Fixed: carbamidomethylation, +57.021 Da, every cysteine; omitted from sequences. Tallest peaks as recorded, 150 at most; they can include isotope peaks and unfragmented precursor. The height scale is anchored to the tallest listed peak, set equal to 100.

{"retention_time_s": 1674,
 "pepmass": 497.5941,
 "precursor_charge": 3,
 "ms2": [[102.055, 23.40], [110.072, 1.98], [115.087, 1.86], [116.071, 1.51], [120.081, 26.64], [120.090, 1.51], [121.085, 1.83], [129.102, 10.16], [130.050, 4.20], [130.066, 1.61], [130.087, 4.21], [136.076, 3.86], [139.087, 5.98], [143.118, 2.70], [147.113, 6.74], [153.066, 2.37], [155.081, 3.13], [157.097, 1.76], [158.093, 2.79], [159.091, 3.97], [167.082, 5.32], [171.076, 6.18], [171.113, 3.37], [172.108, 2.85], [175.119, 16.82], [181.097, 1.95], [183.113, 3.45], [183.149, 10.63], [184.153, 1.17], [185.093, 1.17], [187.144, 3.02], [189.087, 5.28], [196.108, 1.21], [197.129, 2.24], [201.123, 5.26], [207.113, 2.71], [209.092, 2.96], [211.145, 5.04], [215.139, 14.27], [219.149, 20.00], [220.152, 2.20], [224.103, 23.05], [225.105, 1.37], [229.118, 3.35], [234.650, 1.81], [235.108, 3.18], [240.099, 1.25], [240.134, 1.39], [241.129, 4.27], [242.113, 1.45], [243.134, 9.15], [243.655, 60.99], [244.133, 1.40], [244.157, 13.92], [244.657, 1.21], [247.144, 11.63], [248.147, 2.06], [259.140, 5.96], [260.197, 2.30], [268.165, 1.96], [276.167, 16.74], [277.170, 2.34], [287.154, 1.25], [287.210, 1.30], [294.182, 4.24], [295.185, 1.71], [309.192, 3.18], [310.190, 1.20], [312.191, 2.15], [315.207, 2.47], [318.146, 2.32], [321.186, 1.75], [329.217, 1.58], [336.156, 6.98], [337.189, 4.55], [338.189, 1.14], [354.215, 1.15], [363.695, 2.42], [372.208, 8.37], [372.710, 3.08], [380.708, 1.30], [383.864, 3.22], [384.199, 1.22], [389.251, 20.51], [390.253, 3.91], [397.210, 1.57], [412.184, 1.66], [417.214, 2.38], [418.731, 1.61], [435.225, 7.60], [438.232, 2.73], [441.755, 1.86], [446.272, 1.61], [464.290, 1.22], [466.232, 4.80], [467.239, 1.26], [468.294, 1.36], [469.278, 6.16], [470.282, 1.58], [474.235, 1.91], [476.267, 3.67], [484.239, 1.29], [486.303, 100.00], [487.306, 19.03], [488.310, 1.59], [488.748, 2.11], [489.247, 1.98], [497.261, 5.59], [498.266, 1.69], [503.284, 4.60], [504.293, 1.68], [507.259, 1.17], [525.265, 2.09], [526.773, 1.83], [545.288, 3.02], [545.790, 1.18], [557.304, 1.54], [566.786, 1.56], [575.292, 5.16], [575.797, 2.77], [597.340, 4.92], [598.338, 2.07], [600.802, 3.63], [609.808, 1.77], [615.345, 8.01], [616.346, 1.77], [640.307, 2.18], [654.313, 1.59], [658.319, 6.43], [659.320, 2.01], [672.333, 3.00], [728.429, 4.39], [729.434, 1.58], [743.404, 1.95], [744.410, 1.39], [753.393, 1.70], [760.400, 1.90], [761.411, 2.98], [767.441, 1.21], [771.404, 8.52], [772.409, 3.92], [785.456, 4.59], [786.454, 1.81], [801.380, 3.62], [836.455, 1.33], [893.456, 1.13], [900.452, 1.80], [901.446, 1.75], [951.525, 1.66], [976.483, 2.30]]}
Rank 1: EVIPTDKEDVAFK (confidence 90%)
Modifications: none; Chemical formula: C67H107N15O23; Calculated mass: 1489.7664 Da; Intensity explained: 14%; Bonds covered: 8 of 12; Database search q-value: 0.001; Precursor neutral mass: 1489.760 Da
Peak assignments: a1 = 102.055, immonium F = 120.081, immonium F isotope = 121.085, y1-H2O = 129.102, y1-NH3 = 130.087, y1 = 147.113, y3++ = 183.113, a2 = 201.123, b2 = 229.118, y2 = 294.182, y2 isotope = 295.185, y10+++ = 383.864, y10+++ isotope = 384.199, y7++ = 418.731, y4 = 464.290, y9++ = 526.773, y10-NH3++ = 566.786, y10++ = 575.292, y10++ isotope = 575.797, y7 = 836.455

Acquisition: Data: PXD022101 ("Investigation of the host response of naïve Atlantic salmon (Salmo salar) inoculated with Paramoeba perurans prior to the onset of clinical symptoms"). The sample is from Salmo salar. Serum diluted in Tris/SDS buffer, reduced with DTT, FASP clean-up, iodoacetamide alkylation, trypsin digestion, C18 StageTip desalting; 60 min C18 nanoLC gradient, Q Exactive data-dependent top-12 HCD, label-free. Experimental condition: material: blood serum. Enzyme: trypsin. The measurements used Q Exactive as the mass spectrometer and HCD for fragmentation.